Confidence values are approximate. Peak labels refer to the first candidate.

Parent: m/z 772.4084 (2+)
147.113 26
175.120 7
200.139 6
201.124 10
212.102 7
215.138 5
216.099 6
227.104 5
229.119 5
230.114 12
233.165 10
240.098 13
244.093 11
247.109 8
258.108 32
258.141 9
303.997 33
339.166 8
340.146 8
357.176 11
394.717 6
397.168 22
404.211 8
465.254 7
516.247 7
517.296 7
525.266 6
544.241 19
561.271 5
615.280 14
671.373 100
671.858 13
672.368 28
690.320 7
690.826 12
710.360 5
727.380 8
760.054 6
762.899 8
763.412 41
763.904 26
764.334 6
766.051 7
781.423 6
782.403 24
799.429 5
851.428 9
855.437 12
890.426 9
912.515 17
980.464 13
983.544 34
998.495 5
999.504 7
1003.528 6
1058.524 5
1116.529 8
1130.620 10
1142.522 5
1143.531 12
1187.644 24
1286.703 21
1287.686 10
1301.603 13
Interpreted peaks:
mz,ion
147.11,y1
404.21,y3
517.30,y4
671.37,y6
799.43,y7
912.52,y8
983.54,y9
1130.62,y10
1187.64,y11
1286.70,y12
258.11,b2
357.18,b3
561.27,b5
258.14,y2-H2O
781.42,y7-H2O
782.40,y7-NH3
240.10,b2-H2O
339.17,b3-H2O
340.15,b3-NH3
397.17,b4-NH3
544.24,b5-NH3
615.28,b6-NH3
727.38,b7-H2O
855.44,b8-H2O
230.11,a2
763.41,precursor-H2O^2
763.90,precursor-NH3^2
201.12,EV-CO internal
229.12,EV internal
525.27,PGLQE internal
ID: QEVGFALQPGLQEK
Reliability: confident, 99%
Mods: none | Intensity explained: 63% | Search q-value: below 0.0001 | Organism: Bos taurus | Measured neutral mass: 1542.802 Da | Order taken from the database: Q1-E2, P9-G10, Q12-E13
Likely co-fragmented peptide: DQGTYEDYVEGLR, 2+, precursor 772.85. Ions: y1 175.12, b2 244.09, y7 851.43, y8 980.46, y9 1143.53, y11 1301.60

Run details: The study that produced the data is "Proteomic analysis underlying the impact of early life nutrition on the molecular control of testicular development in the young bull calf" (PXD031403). organism=Bos taurus. The protein sample was treated with trypsin for digestion. The instrument was Q Exactive, and the fragmentation method was HCD.